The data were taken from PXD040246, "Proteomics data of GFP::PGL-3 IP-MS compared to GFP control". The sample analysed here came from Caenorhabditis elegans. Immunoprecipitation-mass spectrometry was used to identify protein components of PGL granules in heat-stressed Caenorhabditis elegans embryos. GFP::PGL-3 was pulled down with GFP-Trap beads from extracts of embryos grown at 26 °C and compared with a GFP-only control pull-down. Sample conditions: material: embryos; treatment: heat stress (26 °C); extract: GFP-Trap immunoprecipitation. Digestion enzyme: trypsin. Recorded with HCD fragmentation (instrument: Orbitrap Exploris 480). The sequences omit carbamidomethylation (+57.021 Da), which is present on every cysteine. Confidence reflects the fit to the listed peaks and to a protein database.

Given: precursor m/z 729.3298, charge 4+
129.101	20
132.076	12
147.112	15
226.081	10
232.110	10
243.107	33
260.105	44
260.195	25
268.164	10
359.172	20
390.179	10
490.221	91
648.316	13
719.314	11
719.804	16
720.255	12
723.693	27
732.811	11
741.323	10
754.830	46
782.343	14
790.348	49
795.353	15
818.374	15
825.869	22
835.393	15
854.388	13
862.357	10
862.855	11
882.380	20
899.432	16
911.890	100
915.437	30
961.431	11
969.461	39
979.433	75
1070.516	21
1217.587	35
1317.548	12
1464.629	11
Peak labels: y1-H2O 129.10, y1 147.11, a2 232.11, b2 260.11, y2 260.20, b3 359.17, y9^2+ 490.22, y6 648.32, b12^2+ 719.31, b13^2+ 754.83, b14^2+ 790.35, y7 795.35, b15^2+ 825.87, b16^2+ 854.39, y8 882.38, b17^2+ 911.89, y9-CH4SO 915.44, y9-H2O 961.43, y9 979.43
First choice: VCVFGDQHHLDEAAAGDIPSM(ox)SADDLK 99%
Monoisotopic mass: 2913.2909 Da; Error: -0.3 ppm; Share of listed intensity explained: 64%